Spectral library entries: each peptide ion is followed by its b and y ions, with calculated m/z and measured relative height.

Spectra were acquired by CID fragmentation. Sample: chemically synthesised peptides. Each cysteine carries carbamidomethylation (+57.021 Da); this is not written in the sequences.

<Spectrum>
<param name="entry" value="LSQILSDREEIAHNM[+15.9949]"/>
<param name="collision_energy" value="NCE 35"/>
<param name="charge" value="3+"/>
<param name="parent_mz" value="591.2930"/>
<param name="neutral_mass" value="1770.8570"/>
<peaks>
  <p mz="166.053" relInt="0.3" ann="y1+"/>
  <p mz="201.123" relInt="3.6" ann="b2+"/>
  <p mz="209.081" relInt="0.1" ann="y3++"/>
  <p mz="244.600" relInt="0.1" ann="y4++"/>
  <p mz="280.096" relInt="1.9" ann="y2+"/>
  <p mz="301.142" relInt="1.0" ann="y5++"/>
  <p mz="329.182" relInt="9.1" ann="b3+"/>
  <p mz="365.663" relInt="0.5" ann="y6++"/>
  <p mz="417.155" relInt="2.6" ann="y3+"/>
  <p mz="430.184" relInt="1.4" ann="y7++"/>
  <p mz="442.266" relInt="11.8" ann="b4+"/>
  <p mz="457.259" relInt="2.1" ann="b8++"/>
  <p mz="488.192" relInt="10.8" ann="y4+"/>
  <p mz="508.235" relInt="7.2" ann="y8++"/>
  <p mz="521.780" relInt="6.2" ann="b9++"/>
  <p mz="555.350" relInt="10.3" ann="b5+"/>
  <p mz="565.748" relInt="17.9" ann="y9++"/>
  <p mz="586.301" relInt="0.1" ann="b10++"/>
  <p mz="601.276" relInt="8.3" ann="y5+"/>
  <p mz="609.264" relInt="39.0" ann="y10++"/>
  <p mz="642.382" relInt="6.3" ann="b6+"/>
  <p mz="642.843" relInt="6.3" ann="b11++"/>
  <p mz="665.806" relInt="100.0" ann="y11++"/>
  <p mz="678.362" relInt="2.1" ann="b12++"/>
  <p mz="722.348" relInt="43.5" ann="y12++"/>
  <p mz="730.319" relInt="6.4" ann="y6+"/>
  <p mz="746.891" relInt="3.1" ann="b13++"/>
  <p mz="757.409" relInt="1.6" ann="b7+"/>
  <p mz="786.378" relInt="66.3" ann="y13++"/>
  <p mz="803.913" relInt="5.9" ann="b14++"/>
  <p mz="829.894" relInt="36.8" ann="y14++"/>
  <p mz="859.361" relInt="2.5" ann="y7+"/>
  <p mz="913.510" relInt="0.6" ann="b8+"/>
  <p mz="1015.463" relInt="13.1" ann="y8+"/>
  <p mz="1042.553" relInt="0.3" ann="b9+"/>
  <p mz="1130.490" relInt="0.1" ann="y9+"/>
  <p mz="1171.595" relInt="1.0" ann="b10+"/>
</peaks>
</Spectrum>

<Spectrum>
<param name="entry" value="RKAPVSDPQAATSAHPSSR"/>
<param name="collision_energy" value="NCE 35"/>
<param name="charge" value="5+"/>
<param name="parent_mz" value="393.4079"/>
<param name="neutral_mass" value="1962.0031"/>
<peaks>
  <p mz="143.105" relInt="0.6" ann="b2++"/>
  <p mz="151.769" relInt="0.1" ann="b4+++"/>
  <p mz="175.095" relInt="0.8" ann="y3++"/>
  <p mz="175.119" relInt="0.8" ann="y1+"/>
  <p mz="184.792" relInt="0.4" ann="b5+++"/>
  <p mz="195.103" relInt="0.1" ann="y5+++"/>
  <p mz="213.803" relInt="0.1" ann="b6+++"/>
  <p mz="223.622" relInt="9.5" ann="y4++"/>
  <p mz="227.150" relInt="0.8" ann="b4++"/>
  <p mz="247.793" relInt="0.4" ann="y7+++"/>
  <p mz="252.145" relInt="0.2" ann="b7+++"/>
  <p mz="262.151" relInt="0.9" ann="y2+"/>
  <p mz="276.684" relInt="2.4" ann="b5++"/>
  <p mz="281.475" relInt="5.3" ann="y8+++"/>
  <p mz="284.496" relInt="1.2" ann="b8+++"/>
  <p mz="292.151" relInt="1.2" ann="y5++"/>
  <p mz="305.154" relInt="7.9" ann="y9+++"/>
  <p mz="320.200" relInt="0.7" ann="b6++"/>
  <p mz="327.182" relInt="61.4" ann="b9+++"/>
  <p mz="327.670" relInt="61.4" ann="y6++"/>
  <p mz="328.833" relInt="7.5" ann="y10+++"/>
  <p mz="349.183" relInt="2.4" ann="y3+"/>
  <p mz="350.861" relInt="46.9" ann="b10+++"/>
  <p mz="356.240" relInt="0.6" ann="b3+"/>
  <p mz="371.186" relInt="9.8" ann="y7++"/>
  <p mz="374.540" relInt="43.5" ann="b11+++"/>
  <p mz="377.714" relInt="100.0" ann="b7++"/>
  <p mz="403.871" relInt="100.0" ann="y12+++"/>
  <p mz="408.223" relInt="4.5" ann="b12+++"/>
  <p mz="421.709" relInt="84.6" ann="y8++"/>
  <p mz="426.240" relInt="5.8" ann="b8++"/>
  <p mz="437.233" relInt="1.0" ann="b13+++"/>
  <p mz="442.213" relInt="0.2" ann="y13+++"/>
  <p mz="446.236" relInt="6.8" ann="y4+"/>
  <p mz="453.293" relInt="0.6" ann="b4+"/>
  <p mz="457.228" relInt="40.7" ann="y9++"/>
  <p mz="490.270" relInt="37.2" ann="b9++"/>
  <p mz="492.746" relInt="41.7" ann="y10++"/>
  <p mz="504.246" relInt="0.7" ann="y15+++"/>
  <p mz="525.788" relInt="31.2" ann="b10++"/>
  <p mz="538.950" relInt="2.8" ann="b16+++"/>
  <p mz="552.362" relInt="1.7" ann="b5+"/>
  <p mz="560.276" relInt="0.5" ann="y17+++"/>
  <p mz="561.307" relInt="5.5" ann="b11++"/>
  <p mz="567.960" relInt="0.1" ann="b17+++"/>
  <p mz="583.295" relInt="0.8" ann="y5+"/>
  <p mz="602.975" relInt="0.2" ann="y18+++"/>
  <p mz="605.302" relInt="0.1" ann="y12++"/>
  <p mz="639.394" relInt="0.1" ann="b6+"/>
  <p mz="654.332" relInt="0.3" ann="y6+"/>
  <p mz="655.347" relInt="0.1" ann="b13++"/>
  <p mz="690.865" relInt="0.1" ann="b14++"/>
  <p mz="706.332" relInt="0.1" ann="y14++"/>
  <p mz="741.364" relInt="0.4" ann="y7+"/>
  <p mz="754.421" relInt="1.0" ann="b7+"/>
  <p mz="903.958" relInt="0.1" ann="y18++"/>
</peaks>
</Spectrum>

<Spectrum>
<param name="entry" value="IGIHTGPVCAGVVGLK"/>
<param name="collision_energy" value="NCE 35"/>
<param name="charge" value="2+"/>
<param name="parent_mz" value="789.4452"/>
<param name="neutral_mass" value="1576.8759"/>
<peaks>
  <p mz="260.197" relInt="1.8" ann="y2+"/>
  <p mz="284.197" relInt="0.6" ann="b3+"/>
  <p mz="317.218" relInt="10.2" ann="y3+"/>
  <p mz="388.227" relInt="1.5" ann="b8++"/>
  <p mz="402.226" relInt="0.9" ann="y8++"/>
  <p mz="416.287" relInt="11.4" ann="y4+"/>
  <p mz="421.256" relInt="16.1" ann="b4+"/>
  <p mz="468.242" relInt="0.4" ann="b9++"/>
  <p mz="500.286" relInt="1.1" ann="y10++"/>
  <p mz="503.761" relInt="2.0" ann="b10++"/>
  <p mz="515.355" relInt="3.7" ann="y5+"/>
  <p mz="522.303" relInt="23.1" ann="b5+"/>
  <p mz="532.271" relInt="1.6" ann="b11++"/>
  <p mz="572.377" relInt="9.3" ann="y6+"/>
  <p mz="579.321" relInt="14.1" ann="y12++"/>
  <p mz="579.325" relInt="14.1" ann="b6+"/>
  <p mz="581.805" relInt="3.8" ann="b12++"/>
  <p mz="631.340" relInt="7.8" ann="b13++"/>
  <p mz="643.414" relInt="7.8" ann="y7+"/>
  <p mz="647.850" relInt="72.3" ann="y13++"/>
  <p mz="659.850" relInt="8.2" ann="b14++"/>
  <p mz="676.378" relInt="5.7" ann="b7+"/>
  <p mz="704.392" relInt="9.3" ann="y14++"/>
  <p mz="716.392" relInt="6.0" ann="b15++"/>
  <p mz="732.903" relInt="11.4" ann="y15++"/>
  <p mz="775.446" relInt="10.3" ann="b8+"/>
  <p mz="803.444" relInt="13.8" ann="y8+"/>
  <p mz="902.513" relInt="2.6" ann="y9+"/>
  <p mz="935.477" relInt="4.9" ann="b9+"/>
  <p mz="999.566" relInt="48.4" ann="y10+"/>
  <p mz="1006.514" relInt="5.8" ann="b10+"/>
  <p mz="1056.587" relInt="100.0" ann="y11+"/>
  <p mz="1063.535" relInt="2.9" ann="b11+"/>
  <p mz="1157.635" relInt="70.2" ann="y12+"/>
  <p mz="1162.604" relInt="14.9" ann="b12+"/>
  <p mz="1261.672" relInt="18.8" ann="b13+"/>
  <p mz="1294.694" relInt="6.2" ann="y13+"/>
  <p mz="1318.694" relInt="5.0" ann="b14+"/>
  <p mz="1407.778" relInt="0.3" ann="y14+"/>
  <p mz="1431.778" relInt="8.3" ann="b15+"/>
  <p mz="1464.799" relInt="0.1" ann="y15+"/>
</peaks>
</Spectrum>

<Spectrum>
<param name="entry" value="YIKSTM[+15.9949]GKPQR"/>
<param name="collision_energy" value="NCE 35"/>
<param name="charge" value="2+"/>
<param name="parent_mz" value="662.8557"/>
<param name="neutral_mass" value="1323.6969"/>
<peaks>
  <p mz="277.155" relInt="3.6" ann="b2+"/>
  <p mz="303.178" relInt="0.5" ann="y2+"/>
  <p mz="400.230" relInt="52.9" ann="y3+"/>
  <p mz="405.250" relInt="3.5" ann="b3+"/>
  <p mz="417.219" relInt="0.5" ann="y7++"/>
  <p mz="460.735" relInt="4.6" ann="y8++"/>
  <p mz="463.244" relInt="0.8" ann="b8++"/>
  <p mz="524.782" relInt="100.0" ann="y9++"/>
  <p mz="528.325" relInt="4.7" ann="y4+"/>
  <p mz="581.324" relInt="13.5" ann="y10++"/>
  <p mz="585.347" relInt="20.2" ann="y5+"/>
  <p mz="593.329" relInt="2.7" ann="b5+"/>
  <p mz="732.382" relInt="10.0" ann="y6+"/>
  <p mz="740.365" relInt="5.6" ann="b6+"/>
  <p mz="797.386" relInt="2.3" ann="b7+"/>
  <p mz="833.430" relInt="20.2" ann="y7+"/>
  <p mz="920.462" relInt="61.8" ann="y8+"/>
  <p mz="925.481" relInt="39.6" ann="b8+"/>
  <p mz="1022.534" relInt="0.5" ann="b9+"/>
  <p mz="1048.557" relInt="20.5" ann="y9+"/>
  <p mz="1150.593" relInt="6.0" ann="b10+"/>
</peaks>
</Spectrum>

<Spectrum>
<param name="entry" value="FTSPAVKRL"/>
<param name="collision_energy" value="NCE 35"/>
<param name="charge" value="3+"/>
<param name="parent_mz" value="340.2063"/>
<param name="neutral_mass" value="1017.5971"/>
<peaks>
  <p mz="132.102" relInt="2.3" ann="y1+"/>
  <p mz="144.605" relInt="0.1" ann="y2++"/>
  <p mz="249.123" relInt="15.3" ann="b2+"/>
  <p mz="258.187" relInt="1.0" ann="y4++"/>
  <p mz="288.203" relInt="1.4" ann="y2+"/>
  <p mz="293.705" relInt="3.8" ann="y5++"/>
  <p mz="366.208" relInt="0.4" ann="b7++"/>
  <p mz="385.748" relInt="100.0" ann="y7++"/>
  <p mz="416.298" relInt="4.3" ann="y3+"/>
  <p mz="433.208" relInt="0.8" ann="b4+"/>
  <p mz="436.272" relInt="83.1" ann="y8++"/>
  <p mz="444.259" relInt="7.2" ann="b8++"/>
  <p mz="504.245" relInt="1.0" ann="b5+"/>
  <p mz="515.366" relInt="2.6" ann="y4+"/>
  <p mz="586.404" relInt="1.3" ann="y5+"/>
  <p mz="603.314" relInt="0.1" ann="b6+"/>
  <p mz="683.456" relInt="1.2" ann="y6+"/>
</peaks>
</Spectrum>

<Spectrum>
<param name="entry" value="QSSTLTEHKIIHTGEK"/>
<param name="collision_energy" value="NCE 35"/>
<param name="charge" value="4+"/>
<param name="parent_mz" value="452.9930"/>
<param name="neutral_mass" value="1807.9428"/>
<peaks>
  <p mz="138.581" relInt="0.1" ann="y2++"/>
  <p mz="147.113" relInt="3.0" ann="y1+"/>
  <p mz="167.092" relInt="0.3" ann="y3++"/>
  <p mz="191.099" relInt="0.3" ann="y5+++"/>
  <p mz="216.098" relInt="1.1" ann="b2+"/>
  <p mz="217.616" relInt="1.2" ann="y4++"/>
  <p mz="266.489" relInt="0.6" ann="y7+++"/>
  <p mz="276.155" relInt="0.6" ann="y2+"/>
  <p mz="286.145" relInt="3.3" ann="y5++"/>
  <p mz="303.130" relInt="0.8" ann="b3+"/>
  <p mz="309.187" relInt="0.5" ann="y8+++"/>
  <p mz="333.177" relInt="3.3" ann="y3+"/>
  <p mz="338.173" relInt="0.7" ann="b9+++"/>
  <p mz="342.687" relInt="2.5" ann="y6++"/>
  <p mz="354.873" relInt="17.0" ann="y9+++"/>
  <p mz="397.888" relInt="2.2" ann="y10+++"/>
  <p mz="399.229" relInt="11.7" ann="y7++"/>
  <p mz="404.178" relInt="1.4" ann="b4+"/>
  <p mz="413.563" relInt="2.1" ann="b11+++"/>
  <p mz="431.570" relInt="49.1" ann="y11+++"/>
  <p mz="434.225" relInt="100.0" ann="y4+"/>
  <p mz="459.249" relInt="1.8" ann="b12+++"/>
  <p mz="463.277" relInt="7.6" ann="y8++"/>
  <p mz="469.265" relInt="21.7" ann="y12+++"/>
  <p mz="502.947" relInt="13.1" ann="y13+++"/>
  <p mz="506.757" relInt="1.8" ann="b9++"/>
  <p mz="511.939" relInt="1.4" ann="b14+++"/>
  <p mz="517.262" relInt="0.9" ann="b5+"/>
  <p mz="531.958" relInt="33.6" ann="y14+++"/>
  <p mz="554.953" relInt="23.5" ann="b15+++"/>
  <p mz="560.969" relInt="9.8" ann="y15+++"/>
  <p mz="563.299" relInt="1.1" ann="b10++"/>
  <p mz="571.283" relInt="3.7" ann="y5+"/>
  <p mz="596.328" relInt="5.4" ann="y10++"/>
  <p mz="618.309" relInt="0.3" ann="b6+"/>
  <p mz="646.852" relInt="9.4" ann="y11++"/>
  <p mz="684.367" relInt="1.1" ann="y6+"/>
  <p mz="688.370" relInt="0.3" ann="b12++"/>
  <p mz="703.394" relInt="1.9" ann="y12++"/>
  <p mz="747.352" relInt="0.2" ann="b7+"/>
  <p mz="753.917" relInt="0.4" ann="y13++"/>
  <p mz="767.405" relInt="0.1" ann="b14++"/>
  <p mz="797.433" relInt="1.2" ann="y14++"/>
  <p mz="797.452" relInt="1.2" ann="y7+"/>
  <p mz="840.949" relInt="0.1" ann="y15++"/>
  <p mz="925.547" relInt="0.3" ann="y8+"/>
  <p mz="1062.605" relInt="0.1" ann="y9+"/>
</peaks>
</Spectrum>

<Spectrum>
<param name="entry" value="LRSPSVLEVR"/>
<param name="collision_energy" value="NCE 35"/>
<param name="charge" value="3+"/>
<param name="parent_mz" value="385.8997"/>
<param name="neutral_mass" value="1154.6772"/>
<peaks>
  <p mz="175.119" relInt="5.4" ann="y1+"/>
  <p mz="202.119" relInt="1.8" ann="y3++"/>
  <p mz="258.661" relInt="96.1" ann="y4++"/>
  <p mz="270.192" relInt="1.9" ann="b2+"/>
  <p mz="271.158" relInt="10.2" ann="b5++"/>
  <p mz="274.187" relInt="29.0" ann="y2+"/>
  <p mz="308.195" relInt="24.4" ann="y5++"/>
  <p mz="320.692" relInt="66.4" ann="b6++"/>
  <p mz="357.224" relInt="1.0" ann="b3+"/>
  <p mz="377.235" relInt="74.4" ann="b7++"/>
  <p mz="400.237" relInt="0.5" ann="y7++"/>
  <p mz="403.230" relInt="100.0" ann="y3+"/>
  <p mz="441.756" relInt="24.3" ann="b8++"/>
  <p mz="443.753" relInt="1.3" ann="y8++"/>
  <p mz="454.277" relInt="0.4" ann="b4+"/>
  <p mz="491.290" relInt="3.1" ann="b9++"/>
  <p mz="516.314" relInt="90.8" ann="y4+"/>
  <p mz="541.309" relInt="22.9" ann="b5+"/>
  <p mz="615.382" relInt="6.4" ann="y5+"/>
  <p mz="640.378" relInt="54.3" ann="b6+"/>
  <p mz="702.414" relInt="0.5" ann="y6+"/>
  <p mz="753.462" relInt="2.2" ann="b7+"/>
  <p mz="799.467" relInt="0.1" ann="y7+"/>
  <p mz="882.504" relInt="0.3" ann="b8+"/>
</peaks>
</Spectrum>

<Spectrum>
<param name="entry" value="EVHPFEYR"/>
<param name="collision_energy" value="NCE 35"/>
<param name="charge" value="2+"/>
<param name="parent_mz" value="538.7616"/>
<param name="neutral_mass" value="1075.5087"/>
<peaks>
  <p mz="175.119" relInt="2.1" ann="y1+"/>
  <p mz="229.118" relInt="0.5" ann="b2+"/>
  <p mz="232.119" relInt="0.1" ann="b4++"/>
  <p mz="305.653" relInt="0.2" ann="b5++"/>
  <p mz="338.182" relInt="28.7" ann="y2+"/>
  <p mz="356.177" relInt="3.7" ann="y5++"/>
  <p mz="366.177" relInt="22.0" ann="b3+"/>
  <p mz="370.174" relInt="0.1" ann="b6++"/>
  <p mz="424.706" relInt="47.9" ann="y6++"/>
  <p mz="451.706" relInt="0.2" ann="b7++"/>
  <p mz="463.230" relInt="0.4" ann="b4+"/>
  <p mz="467.225" relInt="2.6" ann="y3+"/>
  <p mz="610.298" relInt="0.8" ann="b5+"/>
  <p mz="614.293" relInt="4.5" ann="y4+"/>
  <p mz="711.346" relInt="100.0" ann="y5+"/>
  <p mz="739.341" relInt="13.6" ann="b6+"/>
  <p mz="848.405" relInt="5.0" ann="y6+"/>
  <p mz="902.404" relInt="0.8" ann="b7+"/>
  <p mz="947.473" relInt="0.1" ann="y7+"/>
</peaks>
</Spectrum>

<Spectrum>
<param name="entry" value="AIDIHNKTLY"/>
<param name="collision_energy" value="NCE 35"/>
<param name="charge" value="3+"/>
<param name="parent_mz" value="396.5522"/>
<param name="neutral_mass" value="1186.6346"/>
<peaks>
  <p mz="182.081" relInt="1.4" ann="y1+"/>
  <p mz="185.128" relInt="6.3" ann="b2+"/>
  <p mz="275.653" relInt="0.3" ann="b5++"/>
  <p mz="295.165" relInt="0.2" ann="y2+"/>
  <p mz="300.155" relInt="1.3" ann="b3+"/>
  <p mz="319.679" relInt="0.1" ann="y5++"/>
  <p mz="332.674" relInt="0.1" ann="b6++"/>
  <p mz="388.208" relInt="1.6" ann="y6++"/>
  <p mz="396.722" relInt="0.1" ann="b7++"/>
  <p mz="444.751" relInt="4.4" ann="y7++"/>
  <p mz="447.246" relInt="0.2" ann="b8++"/>
  <p mz="502.264" relInt="100.0" ann="y8++"/>
  <p mz="524.308" relInt="0.1" ann="y4+"/>
  <p mz="550.298" relInt="0.2" ann="b5+"/>
  <p mz="558.806" relInt="6.2" ann="y9++"/>
  <p mz="638.351" relInt="0.7" ann="y5+"/>
  <p mz="664.341" relInt="0.1" ann="b6+"/>
  <p mz="775.410" relInt="0.2" ann="y6+"/>
  <p mz="792.436" relInt="0.1" ann="b7+"/>
  <p mz="888.494" relInt="0.1" ann="y7+"/>
  <p mz="893.484" relInt="0.1" ann="b8+"/>
</peaks>
</Spectrum>

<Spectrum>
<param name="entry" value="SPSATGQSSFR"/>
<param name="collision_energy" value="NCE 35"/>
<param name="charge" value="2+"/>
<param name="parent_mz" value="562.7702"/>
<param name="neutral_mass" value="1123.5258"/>
<peaks>
  <p mz="175.119" relInt="2.2" ann="y1+"/>
  <p mz="185.092" relInt="10.7" ann="b2+"/>
  <p mz="272.124" relInt="6.2" ann="b3+"/>
  <p mz="322.187" relInt="7.3" ann="y2+"/>
  <p mz="341.169" relInt="0.1" ann="y6++"/>
  <p mz="343.161" relInt="11.0" ann="b4+"/>
  <p mz="391.693" relInt="11.7" ann="y7++"/>
  <p mz="409.219" relInt="16.8" ann="y3+"/>
  <p mz="427.212" relInt="4.4" ann="y8++"/>
  <p mz="444.209" relInt="18.9" ann="b5+"/>
  <p mz="470.728" relInt="10.4" ann="y9++"/>
  <p mz="496.251" relInt="33.0" ann="y4+"/>
  <p mz="501.230" relInt="4.0" ann="b6+"/>
  <p mz="519.254" relInt="44.2" ann="y10++"/>
  <p mz="624.310" relInt="18.3" ann="y5+"/>
  <p mz="629.289" relInt="6.2" ann="b7+"/>
  <p mz="681.331" relInt="97.0" ann="y6+"/>
  <p mz="716.321" relInt="3.9" ann="b8+"/>
  <p mz="782.379" relInt="100.0" ann="y7+"/>
  <p mz="803.353" relInt="1.8" ann="b9+"/>
  <p mz="853.416" relInt="33.6" ann="y8+"/>
  <p mz="940.448" relInt="41.1" ann="y9+"/>
  <p mz="950.421" relInt="3.4" ann="b10+"/>
  <p mz="1037.501" relInt="0.6" ann="y10+"/>
</peaks>
</Spectrum>

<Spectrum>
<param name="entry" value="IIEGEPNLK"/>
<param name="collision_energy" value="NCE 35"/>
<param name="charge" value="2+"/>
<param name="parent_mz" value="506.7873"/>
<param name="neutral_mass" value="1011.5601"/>
<peaks>
  <p mz="147.113" relInt="0.1" ann="y1+"/>
  <p mz="227.175" relInt="24.7" ann="b2+"/>
  <p mz="236.150" relInt="0.2" ann="y4++"/>
  <p mz="260.197" relInt="0.3" ann="y2+"/>
  <p mz="329.182" relInt="0.3" ann="y6++"/>
  <p mz="356.218" relInt="8.0" ann="b3+"/>
  <p mz="374.240" relInt="0.4" ann="y3+"/>
  <p mz="393.703" relInt="2.7" ann="y7++"/>
  <p mz="413.239" relInt="1.1" ann="b4+"/>
  <p mz="450.245" relInt="5.8" ann="y8++"/>
  <p mz="471.293" relInt="10.6" ann="y4+"/>
  <p mz="542.282" relInt="5.1" ann="b5+"/>
  <p mz="600.335" relInt="2.4" ann="y5+"/>
  <p mz="639.335" relInt="0.3" ann="b6+"/>
  <p mz="657.357" relInt="24.8" ann="y6+"/>
  <p mz="753.378" relInt="0.4" ann="b7+"/>
  <p mz="786.399" relInt="100.0" ann="y7+"/>
  <p mz="866.462" relInt="1.5" ann="b8+"/>
  <p mz="899.483" relInt="3.6" ann="y8+"/>
</peaks>
</Spectrum>

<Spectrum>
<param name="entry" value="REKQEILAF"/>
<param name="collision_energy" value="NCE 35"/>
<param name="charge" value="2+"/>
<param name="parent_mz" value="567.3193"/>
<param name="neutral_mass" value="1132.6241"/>
<peaks>
  <p mz="166.086" relInt="5.6" ann="y1+"/>
  <p mz="237.123" relInt="16.6" ann="y2+"/>
  <p mz="271.656" relInt="2.2" ann="b4++"/>
  <p mz="286.151" relInt="11.3" ann="b2+"/>
  <p mz="336.177" relInt="5.4" ann="b5++"/>
  <p mz="350.207" relInt="6.5" ann="y3+"/>
  <p mz="392.719" relInt="33.7" ann="b6++"/>
  <p mz="414.246" relInt="74.0" ann="b3+"/>
  <p mz="424.747" relInt="0.4" ann="y7++"/>
  <p mz="449.261" relInt="51.7" ann="b7++"/>
  <p mz="463.292" relInt="2.0" ann="y4+"/>
  <p mz="484.780" relInt="100.0" ann="b8++"/>
  <p mz="489.269" relInt="0.4" ann="y8++"/>
  <p mz="542.305" relInt="16.0" ann="b4+"/>
  <p mz="592.334" relInt="0.6" ann="y5+"/>
  <p mz="671.347" relInt="23.8" ann="b5+"/>
  <p mz="720.393" relInt="0.7" ann="y6+"/>
  <p mz="784.431" relInt="59.7" ann="b6+"/>
  <p mz="848.488" relInt="1.7" ann="y7+"/>
  <p mz="897.515" relInt="35.3" ann="b7+"/>
  <p mz="968.552" relInt="5.7" ann="b8+"/>
  <p mz="977.530" relInt="0.9" ann="y8+"/>
</peaks>
</Spectrum>

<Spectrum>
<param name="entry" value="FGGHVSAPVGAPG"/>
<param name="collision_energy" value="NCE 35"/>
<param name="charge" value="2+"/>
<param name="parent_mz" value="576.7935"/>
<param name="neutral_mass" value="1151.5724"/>
<peaks>
  <p mz="173.092" relInt="21.2" ann="y2+"/>
  <p mz="244.129" relInt="0.8" ann="y3+"/>
  <p mz="262.119" relInt="0.1" ann="b3+"/>
  <p mz="293.143" relInt="0.1" ann="b6++"/>
  <p mz="301.151" relInt="1.4" ann="y4+"/>
  <p mz="377.188" relInt="0.1" ann="b8++"/>
  <p mz="399.178" relInt="0.4" ann="b4+"/>
  <p mz="400.219" relInt="0.2" ann="y5+"/>
  <p mz="426.722" relInt="0.2" ann="b9++"/>
  <p mz="446.238" relInt="0.1" ann="y10++"/>
  <p mz="455.233" relInt="0.5" ann="b10++"/>
  <p mz="474.749" relInt="0.1" ann="y11++"/>
  <p mz="490.751" relInt="12.4" ann="b11++"/>
  <p mz="497.272" relInt="6.1" ann="y6+"/>
  <p mz="498.246" relInt="2.9" ann="b5+"/>
  <p mz="539.277" relInt="5.9" ann="b12++"/>
  <p mz="568.309" relInt="2.4" ann="y7+"/>
  <p mz="585.278" relInt="0.5" ann="b6+"/>
  <p mz="655.341" relInt="1.5" ann="y8+"/>
  <p mz="656.315" relInt="6.3" ann="b7+"/>
  <p mz="753.368" relInt="0.2" ann="b8+"/>
  <p mz="754.409" relInt="0.3" ann="y9+"/>
  <p mz="852.436" relInt="6.7" ann="b9+"/>
  <p mz="891.468" relInt="0.1" ann="y10+"/>
  <p mz="909.458" relInt="1.9" ann="b10+"/>
  <p mz="980.495" relInt="100.0" ann="b11+"/>
</peaks>
</Spectrum>